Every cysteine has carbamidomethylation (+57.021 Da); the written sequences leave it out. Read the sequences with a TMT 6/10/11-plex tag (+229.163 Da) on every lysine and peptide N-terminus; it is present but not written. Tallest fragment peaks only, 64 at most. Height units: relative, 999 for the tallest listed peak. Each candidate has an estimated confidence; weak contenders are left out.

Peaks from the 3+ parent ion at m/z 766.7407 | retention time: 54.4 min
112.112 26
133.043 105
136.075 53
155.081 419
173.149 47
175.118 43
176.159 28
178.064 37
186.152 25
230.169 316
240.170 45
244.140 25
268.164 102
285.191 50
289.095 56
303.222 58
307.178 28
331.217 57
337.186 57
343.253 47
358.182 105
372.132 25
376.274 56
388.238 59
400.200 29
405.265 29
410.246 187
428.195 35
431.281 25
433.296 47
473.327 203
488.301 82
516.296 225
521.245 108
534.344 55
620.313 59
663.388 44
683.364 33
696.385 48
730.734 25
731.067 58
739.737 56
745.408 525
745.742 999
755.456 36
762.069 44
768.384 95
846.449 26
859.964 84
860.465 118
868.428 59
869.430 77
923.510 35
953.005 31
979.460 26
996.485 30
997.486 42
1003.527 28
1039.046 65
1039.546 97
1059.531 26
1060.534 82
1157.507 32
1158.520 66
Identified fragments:
y1: 376.274
y2: 433.296
y3: 534.344
y4: 663.388
y5(2+): 410.246
b1: 331.217
b2: 388.238
b3: 516.296
b5-CH4SO: 696.385
b7-CH4SO: 923.510
a1: 303.222
a3: 488.301
p-CH4SO(3+): 745.408
imm. Y: 136.075
intact tag: 230.169
p-CH4SO(3+) iso1: 745.742
Peptide: TGQPM[+15.9949]INLYTDRETGK (near certain)
Theoretical neutral mass: 2297.2091 Da
Precursor mass error: -3.9 ppm
Bonds covered: 8 of 15
Neutral mass: 2297.200 Da
Order not fixed by the main ion series: P4-D11

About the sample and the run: Source species: Mus musculus. Experimental condition: material: CD4+ T cell blasts; extract: streptavidin affinity purification; mixed: p110δ-AviTag vs control pull-down, unstimulated vs TCR-stimulated. For digestion, trypsin was used. Instrument: Q Exactive Plus (fragmentation by HCD).